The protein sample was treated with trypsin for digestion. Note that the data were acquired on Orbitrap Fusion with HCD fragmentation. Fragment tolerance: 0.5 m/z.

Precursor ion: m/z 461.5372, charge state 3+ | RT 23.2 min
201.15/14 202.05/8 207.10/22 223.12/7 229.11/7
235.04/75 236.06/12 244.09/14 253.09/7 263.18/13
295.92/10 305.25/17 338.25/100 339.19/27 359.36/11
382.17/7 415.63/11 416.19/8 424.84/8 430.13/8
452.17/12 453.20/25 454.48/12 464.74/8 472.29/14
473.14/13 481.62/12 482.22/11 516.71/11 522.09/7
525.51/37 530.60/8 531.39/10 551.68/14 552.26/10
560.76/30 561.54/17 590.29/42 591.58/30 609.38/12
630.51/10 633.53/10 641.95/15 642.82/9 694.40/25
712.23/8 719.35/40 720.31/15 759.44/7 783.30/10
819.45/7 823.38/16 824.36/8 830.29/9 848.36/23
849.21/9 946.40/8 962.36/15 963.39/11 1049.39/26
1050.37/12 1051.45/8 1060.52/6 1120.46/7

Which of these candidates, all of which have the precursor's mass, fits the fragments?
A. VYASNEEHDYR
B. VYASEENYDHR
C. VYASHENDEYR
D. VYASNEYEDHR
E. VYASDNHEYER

Final answer: A, VYASNEEHDYR. Matched b and y ions stand at 15 for A, 10 for B, 9 for C, 11 for D and 8 for E.

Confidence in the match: 99%
Peak annotations: y2 338.25; y3 453.20; y4 590.29; y5 719.35; y6 848.36; y6^2 424.84; y7 962.36; y7^2 481.62; y8 1049.39; y8^2 525.51; y9 1120.46; y9^2 560.76; b2 263.18; a2 235.04; y5 iso1 720.31; y6 iso1 849.21; y7 iso1 963.39; y8 iso1 1050.37